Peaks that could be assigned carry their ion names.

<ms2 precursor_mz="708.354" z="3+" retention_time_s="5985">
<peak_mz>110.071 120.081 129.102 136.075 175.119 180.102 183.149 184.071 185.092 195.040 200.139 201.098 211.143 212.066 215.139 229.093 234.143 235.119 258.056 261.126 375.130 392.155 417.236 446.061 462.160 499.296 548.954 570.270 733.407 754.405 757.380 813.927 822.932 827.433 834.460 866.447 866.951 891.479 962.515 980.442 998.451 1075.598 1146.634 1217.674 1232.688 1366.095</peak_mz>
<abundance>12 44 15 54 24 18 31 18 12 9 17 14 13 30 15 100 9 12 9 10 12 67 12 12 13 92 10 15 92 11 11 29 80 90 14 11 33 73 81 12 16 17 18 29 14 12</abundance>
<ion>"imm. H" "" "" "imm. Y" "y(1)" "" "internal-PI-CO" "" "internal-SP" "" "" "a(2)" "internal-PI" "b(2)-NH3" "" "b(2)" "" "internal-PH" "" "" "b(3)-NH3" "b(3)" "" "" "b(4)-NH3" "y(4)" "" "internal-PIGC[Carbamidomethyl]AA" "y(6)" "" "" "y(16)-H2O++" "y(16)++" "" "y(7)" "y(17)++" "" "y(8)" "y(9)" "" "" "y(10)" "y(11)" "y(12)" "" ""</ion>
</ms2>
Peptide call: NNYSPIGC[Carbamidomethyl]AALAGTPHPINR
Match confidence: almost certain
Alternative assignments: none
Precursor neutral mass: 2122.040 Da
Residues the ladder does not order: P5-C8, P15-H16, P17-N19

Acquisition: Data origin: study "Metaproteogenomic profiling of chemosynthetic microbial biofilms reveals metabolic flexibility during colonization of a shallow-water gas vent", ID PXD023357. Sample conditions: organism: microbial mat metagenome (Epsilon- and Gammaproteobacteria); material: filamentous microbial biofilm; setting: shallow-water marine gas vent, about 3 m depth; extract: total protein, Laemmli buffer and urea, in-gel trypsin digest; method: label-free nanoLC-MS/MS, C18, Q Exactive HF, data-dependent acquisition. The protease used was trypsin.